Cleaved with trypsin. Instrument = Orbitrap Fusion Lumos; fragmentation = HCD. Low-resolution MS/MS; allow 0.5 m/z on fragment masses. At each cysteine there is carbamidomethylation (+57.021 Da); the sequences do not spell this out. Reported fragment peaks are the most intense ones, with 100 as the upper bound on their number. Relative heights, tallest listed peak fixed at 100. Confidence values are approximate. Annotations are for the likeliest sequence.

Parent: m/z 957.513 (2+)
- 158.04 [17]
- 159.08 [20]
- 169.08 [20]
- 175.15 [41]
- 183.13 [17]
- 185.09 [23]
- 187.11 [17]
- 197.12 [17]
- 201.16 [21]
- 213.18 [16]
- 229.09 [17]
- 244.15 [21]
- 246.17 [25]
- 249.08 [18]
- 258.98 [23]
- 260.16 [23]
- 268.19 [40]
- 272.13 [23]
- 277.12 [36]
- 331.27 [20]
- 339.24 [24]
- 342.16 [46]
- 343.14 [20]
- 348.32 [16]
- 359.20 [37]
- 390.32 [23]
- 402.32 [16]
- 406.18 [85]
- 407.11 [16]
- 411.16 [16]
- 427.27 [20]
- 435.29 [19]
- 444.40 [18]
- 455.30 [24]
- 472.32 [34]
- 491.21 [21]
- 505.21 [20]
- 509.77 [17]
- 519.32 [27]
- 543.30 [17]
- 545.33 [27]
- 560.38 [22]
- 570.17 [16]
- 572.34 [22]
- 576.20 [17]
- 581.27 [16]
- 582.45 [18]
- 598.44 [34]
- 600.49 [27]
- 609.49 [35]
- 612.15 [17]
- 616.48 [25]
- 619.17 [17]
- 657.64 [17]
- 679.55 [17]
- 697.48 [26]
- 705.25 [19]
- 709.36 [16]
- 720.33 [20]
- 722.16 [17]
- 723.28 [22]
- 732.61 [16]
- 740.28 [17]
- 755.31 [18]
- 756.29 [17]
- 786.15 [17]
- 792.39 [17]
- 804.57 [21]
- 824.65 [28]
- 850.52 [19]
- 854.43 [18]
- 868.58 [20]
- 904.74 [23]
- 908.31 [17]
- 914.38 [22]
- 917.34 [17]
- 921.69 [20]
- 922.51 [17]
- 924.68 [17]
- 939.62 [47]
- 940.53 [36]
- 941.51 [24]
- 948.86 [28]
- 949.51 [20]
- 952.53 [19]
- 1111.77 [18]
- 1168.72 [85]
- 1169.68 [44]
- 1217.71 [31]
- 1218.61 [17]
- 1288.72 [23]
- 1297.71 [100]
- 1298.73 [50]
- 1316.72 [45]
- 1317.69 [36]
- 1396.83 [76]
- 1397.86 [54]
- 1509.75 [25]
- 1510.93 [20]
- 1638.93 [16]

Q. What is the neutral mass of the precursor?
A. In daltons, 1913.011, from (m/z − 1.00728) × 2.

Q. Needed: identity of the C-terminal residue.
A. It is lysine (K).

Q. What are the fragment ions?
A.
331.27  y3
402.32  y4
598.44  y6
697.48  y7
244.15  b2
600.49  b5
1217.71  b11
609.49  b11++
1316.72  b12
679.55  y7-H2O
582.45  b5-H2O
572.34  a5
948.86  precursor-H2O++
1218.61  b11 13C
1317.69  b12 13C

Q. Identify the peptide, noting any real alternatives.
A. RSQLDASEMAQVPVAALK - 98%

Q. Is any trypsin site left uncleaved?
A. No cut occurred after R1, so the count is 1.

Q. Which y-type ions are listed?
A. y3, y4, y6 and y7.